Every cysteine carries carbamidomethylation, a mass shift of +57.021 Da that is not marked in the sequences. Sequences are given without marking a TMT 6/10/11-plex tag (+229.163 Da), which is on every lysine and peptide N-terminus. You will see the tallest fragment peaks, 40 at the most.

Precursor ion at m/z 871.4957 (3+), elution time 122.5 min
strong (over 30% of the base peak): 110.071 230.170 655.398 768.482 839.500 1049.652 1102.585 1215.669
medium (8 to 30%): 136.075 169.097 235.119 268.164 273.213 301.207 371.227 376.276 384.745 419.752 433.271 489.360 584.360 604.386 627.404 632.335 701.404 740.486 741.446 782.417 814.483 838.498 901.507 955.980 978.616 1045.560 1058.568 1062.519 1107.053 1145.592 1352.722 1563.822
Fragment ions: immonium H (110.071), internal AP (169.097), tag ion (230.170), a1+ (273.213), b1+ (301.207), internal VSAL (371.227), b4+ (584.360), a5+ (627.404), y6+ (632.335), b5+ (655.398), a6+ (740.486), b6+ (768.482), y16++ (782.417), y9+ (901.507), b8+ (978.616), y11+ (1045.560), b9+ (1049.652), y22++ (1058.568), y12+ (1102.585), y13+ (1215.669), y14+ (1352.722), y16+ (1563.822)
Peptide: APVSALPLAPNHLGGSAVVLGAESR (99%)
Modified residues: only the fixed ones
Mass error: +0.2 ppm
Share of listed intensity explained: 68%
Cleavages seen: 13 of 24
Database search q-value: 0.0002
Source protein: t-SNARE coiled-coil homology domain-containing protein (STX5, A0ABI8A902)
Measured neutral mass: 2611.465 Da
Order taken from the database: P2-V3, P7-L8, P10-N11, G15-S16, A17-V19, L20-R25

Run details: The analysed material came from Felis catus. Conditions of this sample: material: kidney medulla. Cleavage enzyme: trypsin. MS used: Orbitrap Fusion Lumos.